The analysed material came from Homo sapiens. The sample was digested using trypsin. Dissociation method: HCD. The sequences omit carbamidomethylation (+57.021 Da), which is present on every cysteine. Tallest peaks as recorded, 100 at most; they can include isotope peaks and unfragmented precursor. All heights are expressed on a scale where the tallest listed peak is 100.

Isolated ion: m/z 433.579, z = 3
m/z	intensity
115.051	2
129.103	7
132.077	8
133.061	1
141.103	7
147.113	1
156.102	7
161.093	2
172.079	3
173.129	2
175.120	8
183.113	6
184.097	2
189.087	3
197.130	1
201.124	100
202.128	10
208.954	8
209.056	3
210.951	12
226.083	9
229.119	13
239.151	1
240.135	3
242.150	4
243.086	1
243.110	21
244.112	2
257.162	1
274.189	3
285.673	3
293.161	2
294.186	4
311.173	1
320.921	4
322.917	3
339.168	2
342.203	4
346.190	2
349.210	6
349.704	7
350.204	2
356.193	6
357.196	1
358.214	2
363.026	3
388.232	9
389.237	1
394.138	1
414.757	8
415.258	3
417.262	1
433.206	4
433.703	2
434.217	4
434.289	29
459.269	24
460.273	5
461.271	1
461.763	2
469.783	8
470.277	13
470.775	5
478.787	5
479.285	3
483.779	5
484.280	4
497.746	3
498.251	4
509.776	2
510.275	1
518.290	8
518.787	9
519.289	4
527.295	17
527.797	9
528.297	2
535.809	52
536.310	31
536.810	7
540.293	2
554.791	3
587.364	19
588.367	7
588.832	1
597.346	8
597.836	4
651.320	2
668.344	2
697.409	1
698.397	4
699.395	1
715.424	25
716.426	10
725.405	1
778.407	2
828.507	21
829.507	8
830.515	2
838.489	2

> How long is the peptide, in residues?
The peptide is 11 residues long.

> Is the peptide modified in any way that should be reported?
No, none to report.

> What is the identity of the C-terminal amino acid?
Arginine, i.e. R.

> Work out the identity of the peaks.
* 175.120 = y1
* 201.124 = a2
* 202.128 = a2 isotope
* 229.119 = b2
* 242.150 = internal QL
* 243.110 = internal NQ
* 244.112 = internal NQ isotope
* 257.162 = y2-NH3
* 274.189 = y2
* 285.673 = y5-NH3^2
* 294.186 = y5^2
* 349.704 = y6-NH3^2
* 350.204 = y6-NH3^2 isotope
* 356.193 = internal INQ
* 357.196 = internal INQ isotope
* 358.214 = y6^2
* 388.232 = y3
* 389.237 = y3 isotope
* 414.757 = y7^2
* 415.258 = y7^2 isotope
* 459.269 = y4
* 460.273 = y4 isotope
* 470.277 = y8-NH3^2
* 470.775 = y8-NH3^2 isotope
* 478.787 = y8^2
* 479.285 = y8^2 isotope
* 527.295 = y9-NH3^2
* 527.797 = y9-NH3^2 isotope
* 528.297 = y9-NH3^2 2nd isotope
* 535.809 = y9^2
* 536.310 = y9^2 isotope
* 536.810 = y9^2 2nd isotope
* 587.364 = y5
* 588.367 = y5 isotope
* 698.397 = y6-NH3
* 699.395 = y6-NH3 isotope
* 715.424 = y6
* 716.426 = y6 isotope
* 828.507 = y7
* 829.507 = y7 isotope
* 830.515 = y7 2nd isotope

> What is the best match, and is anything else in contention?
DINQLQKANVR (confident)